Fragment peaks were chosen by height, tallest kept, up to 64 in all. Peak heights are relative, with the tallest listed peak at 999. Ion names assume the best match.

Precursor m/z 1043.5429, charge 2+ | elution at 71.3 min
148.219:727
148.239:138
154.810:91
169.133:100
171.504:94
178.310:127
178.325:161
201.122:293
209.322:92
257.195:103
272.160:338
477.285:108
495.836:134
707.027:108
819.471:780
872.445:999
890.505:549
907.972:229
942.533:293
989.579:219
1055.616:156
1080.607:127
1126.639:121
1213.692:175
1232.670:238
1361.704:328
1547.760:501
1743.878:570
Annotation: b2 201.12; b3 272.16; y7 819.47; y16^2 872.45; y8 890.51; y17^2 907.97; y9 989.58; y11 1232.67; y12 1361.70; y14 1547.76; y16 1743.88
Proposed peptide: SLAAPVGEENEVAPSLALYR (90%)
Modifications: none; Molecular formula: C92H148N24O31; Precursor error: -1.4 ppm; Share of listed intensity explained: 64%; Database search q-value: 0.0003; Measured neutral mass: 2085.071 Da; Specificity: one end was not made by the enzyme

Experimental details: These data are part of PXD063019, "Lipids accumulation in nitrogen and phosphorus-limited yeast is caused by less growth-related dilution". The study's record names Yarrowia lipolytica and Rhodotorula toruloides. Sample conditions: strain: IFO0880; material: cells; method: label-free data-dependent acquisition, Orbitrap Fusion Lumos. The digestion used trypsin. Fragmentation was carried out by HCD.